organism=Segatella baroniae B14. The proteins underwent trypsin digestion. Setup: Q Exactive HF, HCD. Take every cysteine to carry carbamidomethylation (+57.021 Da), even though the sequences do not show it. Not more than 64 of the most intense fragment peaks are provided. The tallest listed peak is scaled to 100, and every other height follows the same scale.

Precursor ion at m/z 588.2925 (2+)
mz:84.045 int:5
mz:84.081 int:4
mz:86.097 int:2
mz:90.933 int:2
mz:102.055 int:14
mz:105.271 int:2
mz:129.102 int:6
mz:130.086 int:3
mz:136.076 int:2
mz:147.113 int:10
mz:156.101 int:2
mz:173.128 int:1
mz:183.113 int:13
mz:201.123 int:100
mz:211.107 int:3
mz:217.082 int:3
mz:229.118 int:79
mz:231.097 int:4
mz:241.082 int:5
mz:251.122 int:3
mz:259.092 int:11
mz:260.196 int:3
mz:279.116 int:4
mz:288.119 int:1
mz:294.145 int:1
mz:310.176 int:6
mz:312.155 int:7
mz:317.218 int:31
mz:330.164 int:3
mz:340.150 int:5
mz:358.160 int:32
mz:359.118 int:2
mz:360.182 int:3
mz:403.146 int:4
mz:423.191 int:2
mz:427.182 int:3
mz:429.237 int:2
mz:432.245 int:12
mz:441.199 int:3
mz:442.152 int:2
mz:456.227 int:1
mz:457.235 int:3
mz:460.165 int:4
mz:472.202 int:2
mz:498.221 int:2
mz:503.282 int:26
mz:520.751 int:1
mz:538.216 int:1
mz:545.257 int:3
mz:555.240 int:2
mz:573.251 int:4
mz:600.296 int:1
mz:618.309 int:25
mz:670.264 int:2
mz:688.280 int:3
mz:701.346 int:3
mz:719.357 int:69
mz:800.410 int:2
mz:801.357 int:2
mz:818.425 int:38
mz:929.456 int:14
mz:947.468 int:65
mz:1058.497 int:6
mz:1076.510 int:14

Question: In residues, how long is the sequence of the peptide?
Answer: A total of 11 residues.

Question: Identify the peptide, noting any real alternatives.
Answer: VEEVTDAN[+0.9840]GLK [confident]

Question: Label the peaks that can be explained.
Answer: y1 = 147.113 | y2 = 260.196 | y3 = 317.218 | y4 = 432.245 | y5 = 503.282 | y6 = 618.309 | y7 = 719.357 | y7^2 = 360.182 | y8 = 818.425 | y9 = 947.468 | y10 = 1076.510 | b2 = 229.118 | b3 = 358.160 | y1-18 = 129.102 | y1-17 = 130.086 | y6-18 = 600.296 | y7-18 = 701.346 | y8-18 = 800.410 | y9-18 = 929.456 | y10-18 = 1058.497 | b2-18 = 211.107 | b3-18 = 340.150 | a2 = 201.123 | a3 = 330.164 | int(TD) = 217.082 | int(EE-28) = 231.097 | int(EE-18) = 241.082 | int(EE) = 259.092 | int(TDA) = 288.119 | int(DAN[+0.9840]G) = 359.118 | int(TDAN[+0.9840]) = 403.146 | imm. E-18 = 84.045 | imm. K-17 = 84.081 | imm. L/I = 86.097 | imm. E = 102.055